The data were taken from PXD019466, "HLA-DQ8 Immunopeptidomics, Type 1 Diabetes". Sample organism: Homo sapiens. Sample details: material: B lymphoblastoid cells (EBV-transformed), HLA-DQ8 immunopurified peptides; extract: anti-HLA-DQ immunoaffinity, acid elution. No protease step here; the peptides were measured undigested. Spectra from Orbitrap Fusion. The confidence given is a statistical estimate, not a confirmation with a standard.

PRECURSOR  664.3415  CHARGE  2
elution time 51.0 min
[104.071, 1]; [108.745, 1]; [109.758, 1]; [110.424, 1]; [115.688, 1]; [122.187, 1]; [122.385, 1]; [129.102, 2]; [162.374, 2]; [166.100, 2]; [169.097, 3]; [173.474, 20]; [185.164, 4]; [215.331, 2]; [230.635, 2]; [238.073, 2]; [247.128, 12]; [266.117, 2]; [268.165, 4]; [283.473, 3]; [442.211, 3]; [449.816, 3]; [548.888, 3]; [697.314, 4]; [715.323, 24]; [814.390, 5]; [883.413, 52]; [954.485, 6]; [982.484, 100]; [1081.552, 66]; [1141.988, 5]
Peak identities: y2 247.128 | b7 715.323 | b9 883.413 | b9 2+ 442.211 | b10 982.484 | b11 1081.552 | b2-NH3 169.097 | b7-H2O 697.314 | a10 954.485 | internal VPA 268.165
Best match: KGDEEGVPAVVID
Assignment confidence: 90%
Modified residues: none
Calculated monoisotopic mass: 1326.6667 Da
Error: +1.3 ppm
Explained intensity: 81%
Bond coverage: 4 of 12
Protein match: Plastin-2 (LCP1, P13796)
Observed mass: 1326.668 Da
Order not shown by the fragments: K1-V7, P8-A9, I12-D13